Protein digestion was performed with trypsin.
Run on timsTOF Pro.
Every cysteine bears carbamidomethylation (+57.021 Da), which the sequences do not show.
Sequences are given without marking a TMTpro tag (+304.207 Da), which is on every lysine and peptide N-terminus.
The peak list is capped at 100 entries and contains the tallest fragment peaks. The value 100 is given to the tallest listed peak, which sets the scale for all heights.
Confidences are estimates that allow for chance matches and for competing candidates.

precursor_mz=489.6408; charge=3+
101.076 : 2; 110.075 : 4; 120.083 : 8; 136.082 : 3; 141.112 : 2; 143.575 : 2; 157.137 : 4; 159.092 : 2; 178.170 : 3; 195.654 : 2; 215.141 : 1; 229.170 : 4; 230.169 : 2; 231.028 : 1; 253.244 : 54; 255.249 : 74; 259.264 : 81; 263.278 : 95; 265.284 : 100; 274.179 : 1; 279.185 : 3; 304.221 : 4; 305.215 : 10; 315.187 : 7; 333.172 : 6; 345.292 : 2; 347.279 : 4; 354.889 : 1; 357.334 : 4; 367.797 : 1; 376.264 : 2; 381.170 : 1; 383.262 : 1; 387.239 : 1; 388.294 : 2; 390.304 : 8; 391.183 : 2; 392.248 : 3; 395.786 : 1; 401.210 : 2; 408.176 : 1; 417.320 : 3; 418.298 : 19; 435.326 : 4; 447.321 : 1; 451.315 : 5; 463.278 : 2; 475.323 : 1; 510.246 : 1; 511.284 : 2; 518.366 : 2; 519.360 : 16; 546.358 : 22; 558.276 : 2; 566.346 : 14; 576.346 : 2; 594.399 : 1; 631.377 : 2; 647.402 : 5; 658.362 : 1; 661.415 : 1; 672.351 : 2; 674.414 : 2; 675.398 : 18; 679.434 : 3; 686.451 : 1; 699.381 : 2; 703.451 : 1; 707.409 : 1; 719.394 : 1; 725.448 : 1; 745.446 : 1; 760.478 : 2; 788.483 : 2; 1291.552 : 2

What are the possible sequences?
IQELLDK
Chance of being right: 0.98

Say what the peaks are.
b2 546.358, b1 418.298, b3 675.398, y2 566.346, intact tag 305.215, a1 390.304, a3 647.402, y1 451.315, y3 679.434, b4 788.483, a2 518.366, y3-H2O 661.415

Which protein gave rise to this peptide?
LOW QUALITY PROTEIN: junction-mediating and -regulatory protein isoform X2 (Jmy, A0A9J7JGZ9), residues 331 to 337 (shared; other genes: 1).

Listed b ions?
b1, b2, b3 and b4.

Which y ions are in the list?
y1, y2 and y3.